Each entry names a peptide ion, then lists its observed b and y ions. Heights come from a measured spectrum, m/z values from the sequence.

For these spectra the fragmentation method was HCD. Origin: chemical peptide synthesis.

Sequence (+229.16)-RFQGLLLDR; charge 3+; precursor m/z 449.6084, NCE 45
175.119	100	y1
193.639	13	b1²⁺
267.173	2	b2²⁺
290.146	12	y2
331.203	6	b3²⁺
359.714	24	b4²⁺
386.271	4	b1
403.230	22	y3
416.256	15	b5²⁺
472.798	5	b6²⁺
481.277	1	y8²⁺
516.314	45	y4
533.340	24	b2
629.398	4	y5
661.398	2	b3
686.420	9	y6
718.420	9	b4
814.478	7	y7
831.504	7	b5
944.588	2	b6
961.547	3	y8

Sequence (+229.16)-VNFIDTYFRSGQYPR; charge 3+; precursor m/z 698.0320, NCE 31
329.239	10	b1
590.350	10	b3
637.817	100	y10²⁺
707.347	10	y6
818.461	30	b5

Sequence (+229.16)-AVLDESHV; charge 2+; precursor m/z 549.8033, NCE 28
255.145	100	y2
301.207	14	b1
342.177	46	y3
400.276	14	b2
471.220	25	y4
491.264	35	b7²⁺
513.360	13	b3
586.247	2	y5
628.387	55	b4
757.429	41	b5
844.461	64	b6

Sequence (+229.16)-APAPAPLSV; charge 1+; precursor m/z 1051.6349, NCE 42
205.118	10	y2
301.207	100	b1
318.202	4	y3
398.260	36	b2
415.255	20	y4
469.297	46	b3
486.292	2	y5
566.350	4	b4
583.345	2	y6
637.387	6	b5

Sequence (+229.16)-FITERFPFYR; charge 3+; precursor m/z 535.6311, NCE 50
175.119	92	y1
291.655	2	y4²⁺
338.182	17	y2
377.239	100	b1
438.761	31	b5²⁺
443.240	2	y6²⁺
485.251	19	y3
490.323	48	b2
582.303	39	y4
591.370	22	b3
720.413	17	b4
729.372	12	y5

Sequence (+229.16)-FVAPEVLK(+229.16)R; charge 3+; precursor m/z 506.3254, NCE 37
175.119	46	y1
266.692	3	y2²⁺
323.234	3	y3²⁺
372.768	70	y4²⁺
377.239	34	b1
476.307	46	b2
485.816	29	y6²⁺
521.335	32	y7²⁺
532.377	5	y2
547.344	100	b3
570.869	45	y8²⁺
644.397	38	b4
645.461	3	y3
671.929	44	b8²⁺
744.529	5	y4
773.440	70	b5
872.508	19	b6
970.625	52	y6
985.592	9	b7
1041.662	23	y7
1140.730	9	y8

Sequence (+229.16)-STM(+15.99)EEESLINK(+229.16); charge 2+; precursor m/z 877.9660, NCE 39
317.202	61	b1
376.276	85	y1
418.250	40	b2
490.319	100	y2
565.285	5	b3
603.403	39	y3
694.328	4	b4
716.487	18	y4
803.519	24	y5
823.370	3	b5
932.561	12	y6
952.413	5	b6
1039.445	5	b7
1061.604	11	y7
1152.529	4	b8
1190.647	6	y8
1265.613	2	b9

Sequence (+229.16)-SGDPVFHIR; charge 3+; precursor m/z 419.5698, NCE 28
175.119	10	y1
213.135	7	y3²⁺
286.669	8	y4²⁺
288.203	9	y2
317.202	1	b1
374.224	5	b2
384.729	9	y6²⁺
425.262	25	y3
489.251	100	b3
572.330	59	y4
586.303	24	b4
671.399	7	y5
685.372	11	b5
832.440	2	b6

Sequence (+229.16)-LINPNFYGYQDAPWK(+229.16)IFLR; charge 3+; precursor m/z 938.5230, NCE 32
175.119	15	y1
288.203	3	y2
343.254	33	b1
435.271	6	y3
453.310	3	y5²⁺
456.338	25	b2
548.355	5	y4
570.381	42	b3
594.876	20	y7²⁺
630.395	100	y8²⁺
687.908	3	y9²⁺
751.938	4	y10²⁺
781.477	14	b5
833.469	2	y11²⁺
861.980	6	y12²⁺
928.545	14	b6
943.512	5	y13²⁺
1017.046	3	y14²⁺
1091.609	6	b7
1122.594	12	y16²⁺
1133.607	2	b15²⁺
1148.630	6	b8
1179.615	8	y17²⁺
1188.745	12	y7
1236.157	6	y18²⁺
1259.783	6	y8
1311.693	3	b9
1320.225	2	b18²⁺
1374.810	3	y9
1502.868	1	y10
1554.779	7	b11
1722.953	1	y12